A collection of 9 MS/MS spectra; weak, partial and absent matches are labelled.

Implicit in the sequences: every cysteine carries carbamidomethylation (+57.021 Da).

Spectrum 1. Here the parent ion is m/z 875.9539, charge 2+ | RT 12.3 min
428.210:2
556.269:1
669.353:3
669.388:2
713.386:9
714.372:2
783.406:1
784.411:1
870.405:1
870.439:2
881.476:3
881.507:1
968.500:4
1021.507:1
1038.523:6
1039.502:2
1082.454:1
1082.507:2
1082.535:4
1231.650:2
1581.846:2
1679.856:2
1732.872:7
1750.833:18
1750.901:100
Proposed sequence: APTASQINSPAPPPSSTK
Match confidence: good
Monoisotopic mass: 1749.8897 Da; Explained intensity: 78%; Cleavages seen: 8 of 17
Fragment annotation:
428.210 b5+
556.269 b6+
669.353 b7+
713.386 y7+
783.406 b8+
784.411 y8+
870.439 b9+
881.476 y9+
968.500 y10+
1021.507 b11-NH3+
1038.523 b11+
1082.535 y11+
1679.856 y17+
1750.901 precursor+

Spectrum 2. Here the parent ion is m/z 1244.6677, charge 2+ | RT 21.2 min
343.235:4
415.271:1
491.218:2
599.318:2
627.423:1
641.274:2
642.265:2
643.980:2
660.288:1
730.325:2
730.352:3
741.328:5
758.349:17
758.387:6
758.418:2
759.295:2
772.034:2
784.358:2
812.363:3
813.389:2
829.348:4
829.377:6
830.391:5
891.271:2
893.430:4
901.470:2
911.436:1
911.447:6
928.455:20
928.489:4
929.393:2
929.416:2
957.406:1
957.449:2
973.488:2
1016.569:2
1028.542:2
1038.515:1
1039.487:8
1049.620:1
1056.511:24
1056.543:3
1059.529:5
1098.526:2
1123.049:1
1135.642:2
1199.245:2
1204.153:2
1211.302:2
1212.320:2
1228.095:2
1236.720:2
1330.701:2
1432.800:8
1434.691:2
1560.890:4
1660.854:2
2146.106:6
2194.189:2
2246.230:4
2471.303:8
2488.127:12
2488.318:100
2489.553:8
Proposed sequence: FFYSNVAVQPVTSFQFLVAVPK
Match confidence: good
Monoisotopic mass: 2487.3202 Da; Explained intensity: 64%; Cleavages seen: 8 of 21
Fragment annotation:
343.235 y3+
641.274 b5-H2O+
642.265 b5-NH3+
730.352 a6+
741.328 b6-NH3+
758.349 b6+
812.363 b7-NH3+
829.377 b7+
911.436 b8-NH3+
928.455 b8+
1038.515 b9-H2O+
1039.487 b9-NH3+
1056.511 b9+
1135.642 y10+
1236.720 y11+
1432.800 y13+
1560.890 y14+
2146.106 b19+
2194.189 y20+
2488.318 precursor+

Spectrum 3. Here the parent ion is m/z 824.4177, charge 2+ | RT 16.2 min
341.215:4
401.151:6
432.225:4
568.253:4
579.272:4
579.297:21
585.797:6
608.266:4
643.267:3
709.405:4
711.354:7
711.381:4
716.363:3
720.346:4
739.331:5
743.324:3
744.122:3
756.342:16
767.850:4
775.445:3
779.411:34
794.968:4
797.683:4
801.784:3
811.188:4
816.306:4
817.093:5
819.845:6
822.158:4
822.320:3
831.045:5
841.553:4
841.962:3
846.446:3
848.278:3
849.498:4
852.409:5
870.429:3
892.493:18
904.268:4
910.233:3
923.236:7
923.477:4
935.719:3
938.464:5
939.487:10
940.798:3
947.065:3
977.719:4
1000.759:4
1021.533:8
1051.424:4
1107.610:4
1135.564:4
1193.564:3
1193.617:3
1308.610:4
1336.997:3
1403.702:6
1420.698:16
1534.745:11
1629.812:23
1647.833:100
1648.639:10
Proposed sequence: INIDGNEITVFQER
Match confidence: firm
Monoisotopic mass: 1646.8264 Da; Explained intensity: 52%; Cleavages seen: 9 of 13
Fragment annotation:
341.215 b3+
432.225 y3+
579.297 y4+
739.331 b7-NH3+
756.342 b7+
779.411 y6+
852.409 b8-NH3+
892.493 y7+
1021.533 y8+
1135.564 y9+
1403.702 y12-NH3+
1420.698 y12+
1534.745 y13+
1647.833 precursor+

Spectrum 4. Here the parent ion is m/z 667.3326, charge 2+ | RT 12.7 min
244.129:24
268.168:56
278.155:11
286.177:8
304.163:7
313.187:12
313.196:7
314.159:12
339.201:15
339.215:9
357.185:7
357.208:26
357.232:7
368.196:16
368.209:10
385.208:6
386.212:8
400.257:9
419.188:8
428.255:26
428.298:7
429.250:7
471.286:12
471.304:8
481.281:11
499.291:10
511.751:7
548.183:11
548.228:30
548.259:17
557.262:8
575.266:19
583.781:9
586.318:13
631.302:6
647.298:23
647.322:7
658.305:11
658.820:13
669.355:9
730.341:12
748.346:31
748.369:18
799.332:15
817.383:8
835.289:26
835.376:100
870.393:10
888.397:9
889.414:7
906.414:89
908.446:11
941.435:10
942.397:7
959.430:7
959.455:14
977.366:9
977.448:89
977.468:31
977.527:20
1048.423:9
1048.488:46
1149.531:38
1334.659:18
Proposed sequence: AITAAASTVEDER
Match confidence: firm
Monoisotopic mass: 1332.6521 Da; Explained intensity: 64%; Cleavages seen: 10 of 12
Fragment annotation:
244.129 internal TAA
268.168 b3-H2O+
286.177 b3+
304.163 y2+
339.201 b4-H2O+
357.208 b4+
400.257 a5+
419.188 y3+
428.255 b5+
481.281 b6-H2O+
499.291 b6+
548.228 y4+
575.266 y11++
586.318 b7+
647.298 y5+
658.820 precursor-NH3++
669.355 b8-H2O+
730.341 y6-H2O+
748.346 y6+
835.376 y7+
888.397 y8-H2O+
906.414 y8+
959.455 y9-H2O+
977.448 y9+
1048.488 y10+
1149.531 y11+

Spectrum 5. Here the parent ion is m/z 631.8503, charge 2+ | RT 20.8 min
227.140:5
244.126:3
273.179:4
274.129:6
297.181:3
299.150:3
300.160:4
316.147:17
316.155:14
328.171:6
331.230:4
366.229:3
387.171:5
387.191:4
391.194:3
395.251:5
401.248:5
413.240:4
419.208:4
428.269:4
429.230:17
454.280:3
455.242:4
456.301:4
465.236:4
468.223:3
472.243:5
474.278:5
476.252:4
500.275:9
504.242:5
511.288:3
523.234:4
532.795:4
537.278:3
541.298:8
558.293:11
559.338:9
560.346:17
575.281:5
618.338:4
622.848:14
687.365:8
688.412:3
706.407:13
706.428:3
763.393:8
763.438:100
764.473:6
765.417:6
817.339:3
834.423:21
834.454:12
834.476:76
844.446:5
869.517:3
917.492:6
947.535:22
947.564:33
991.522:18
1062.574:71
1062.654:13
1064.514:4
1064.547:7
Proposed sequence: SLDLAGFLDAIK
Match confidence: firm
Monoisotopic mass: 1261.6918 Da; Explained intensity: 53%; Cleavages seen: 7 of 11
Fragment annotation:
316.147 b3+
331.230 y3+
429.230 b4+
474.278 y9++
500.275 b5+
559.338 y5+
622.848 precursor-H2O++
688.412 y6-H2O+
706.407 y6+
763.438 y7+
834.476 y8+
947.564 y9+
1062.574 y10+

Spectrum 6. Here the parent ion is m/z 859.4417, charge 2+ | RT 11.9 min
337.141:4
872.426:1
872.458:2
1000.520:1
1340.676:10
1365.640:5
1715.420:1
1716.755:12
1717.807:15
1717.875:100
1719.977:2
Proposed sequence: TYIPQDKPTEPTATR
Match confidence: tentative
Fragment annotation:
872.458 y8+
1340.676 y12+
1717.875 precursor+

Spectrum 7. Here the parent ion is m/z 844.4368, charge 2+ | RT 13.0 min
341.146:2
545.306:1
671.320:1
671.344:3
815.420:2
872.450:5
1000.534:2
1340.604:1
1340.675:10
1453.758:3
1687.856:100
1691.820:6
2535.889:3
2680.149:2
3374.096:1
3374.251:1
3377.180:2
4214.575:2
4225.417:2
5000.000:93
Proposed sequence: SFIPQDKPTEPTATR
Match confidence: good
Monoisotopic mass: 1686.8577 Da; Explained intensity: 51%; Cleavages seen: 6 of 14
Fragment annotation:
545.306 y5+
671.344 b12++
872.450 y8+
1000.534 y9+
1340.675 y12+
1453.758 y13+
1687.856 precursor+

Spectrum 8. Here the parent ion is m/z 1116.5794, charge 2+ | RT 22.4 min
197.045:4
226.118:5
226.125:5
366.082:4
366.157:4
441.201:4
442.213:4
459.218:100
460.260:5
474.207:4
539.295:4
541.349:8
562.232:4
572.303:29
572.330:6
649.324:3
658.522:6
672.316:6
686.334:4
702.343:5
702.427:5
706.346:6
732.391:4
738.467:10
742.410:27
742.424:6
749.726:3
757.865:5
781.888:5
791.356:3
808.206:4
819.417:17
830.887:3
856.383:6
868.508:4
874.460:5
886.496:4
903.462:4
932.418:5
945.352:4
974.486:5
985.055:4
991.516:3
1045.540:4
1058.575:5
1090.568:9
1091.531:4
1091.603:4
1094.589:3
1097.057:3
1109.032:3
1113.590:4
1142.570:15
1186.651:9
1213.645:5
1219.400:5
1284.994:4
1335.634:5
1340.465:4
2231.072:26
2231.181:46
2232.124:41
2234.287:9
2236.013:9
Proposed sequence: IDYAVSAVTAVEDGVAVIPQSQ
Match confidence: good
Monoisotopic mass: 2231.1321 Da; Explained intensity: 37%; Cleavages seen: 7 of 21
Fragment annotation:
441.201 y4-H2O+
459.218 y4+
572.303 y5+
649.324 b6+
702.343 b7-H2O+
742.410 y7+
819.417 b8+
991.516 b10+
1090.568 b11+
1142.570 y11+

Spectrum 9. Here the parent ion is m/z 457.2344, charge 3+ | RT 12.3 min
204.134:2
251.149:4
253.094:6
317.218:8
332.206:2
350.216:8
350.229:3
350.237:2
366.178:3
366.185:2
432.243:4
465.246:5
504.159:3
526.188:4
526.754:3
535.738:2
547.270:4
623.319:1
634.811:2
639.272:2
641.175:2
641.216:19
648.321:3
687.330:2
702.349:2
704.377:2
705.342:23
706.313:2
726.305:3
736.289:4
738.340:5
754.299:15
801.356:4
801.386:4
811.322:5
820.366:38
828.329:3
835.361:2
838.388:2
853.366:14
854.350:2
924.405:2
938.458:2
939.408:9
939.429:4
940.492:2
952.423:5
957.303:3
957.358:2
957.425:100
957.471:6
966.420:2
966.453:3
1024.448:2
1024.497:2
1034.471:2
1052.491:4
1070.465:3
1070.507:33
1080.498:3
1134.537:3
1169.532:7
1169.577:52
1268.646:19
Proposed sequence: TVVIHDGTDDLGK
Match confidence: firm
Monoisotopic mass: 1368.6885 Da; Explained intensity: 68%; Cleavages seen: 11 of 12
Fragment annotation:
204.134 y2+
251.149 internal IH
253.094 internal HD
317.218 y3+
350.216 internal VIH
366.178 internal IHD
432.243 y4+
465.246 internal VIHD
526.754 y10-H2O++
547.270 y5+
648.321 y6+
687.330 y7-H2O+
704.377 b7-H2O+
705.342 y7+
820.366 y8+
938.458 b9+
939.408 y9-H2O+
957.425 y9+
1052.491 y10-H2O+
1070.507 y10+
1169.577 y11+
1268.646 y12+

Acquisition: Digestion protease: trypsin. Fragment spectra were generated by CID and measured on autoflex.